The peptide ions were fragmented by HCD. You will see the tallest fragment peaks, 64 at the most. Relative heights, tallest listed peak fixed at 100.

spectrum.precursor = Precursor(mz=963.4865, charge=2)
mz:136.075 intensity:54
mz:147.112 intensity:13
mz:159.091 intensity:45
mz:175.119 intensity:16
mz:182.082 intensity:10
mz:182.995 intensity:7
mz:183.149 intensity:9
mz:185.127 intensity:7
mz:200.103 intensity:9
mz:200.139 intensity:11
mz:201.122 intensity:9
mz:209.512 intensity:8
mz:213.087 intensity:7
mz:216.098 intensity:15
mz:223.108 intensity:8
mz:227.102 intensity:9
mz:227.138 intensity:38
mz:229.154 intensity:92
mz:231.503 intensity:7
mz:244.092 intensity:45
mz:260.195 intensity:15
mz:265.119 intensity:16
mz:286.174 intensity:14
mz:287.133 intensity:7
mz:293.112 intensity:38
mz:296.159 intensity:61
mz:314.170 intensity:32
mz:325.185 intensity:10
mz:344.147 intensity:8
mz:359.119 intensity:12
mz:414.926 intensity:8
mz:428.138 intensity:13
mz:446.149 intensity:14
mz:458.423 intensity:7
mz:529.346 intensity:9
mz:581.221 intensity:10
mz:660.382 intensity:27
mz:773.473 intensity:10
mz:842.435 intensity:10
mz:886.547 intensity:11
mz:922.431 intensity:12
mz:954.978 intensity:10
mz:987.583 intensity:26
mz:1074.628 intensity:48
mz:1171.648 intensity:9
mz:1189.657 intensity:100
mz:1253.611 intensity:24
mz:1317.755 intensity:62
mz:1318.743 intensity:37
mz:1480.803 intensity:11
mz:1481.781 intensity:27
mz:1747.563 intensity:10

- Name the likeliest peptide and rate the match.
  NEDSYKDSTLIMQLLR [confident]

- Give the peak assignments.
  imm. Y: 136.075
y1: 175.119
a2: 216.098
b2: 244.092
b3: 359.119
b4-H2O: 428.138
b4: 446.149
y4: 529.346
y5: 660.382
y6: 773.473
y7: 886.547
precursor-NH3²⁺: 954.978
y8: 987.583
y9: 1074.628
y10-H2O: 1171.648
y10: 1189.657
y11: 1317.755
y12: 1480.803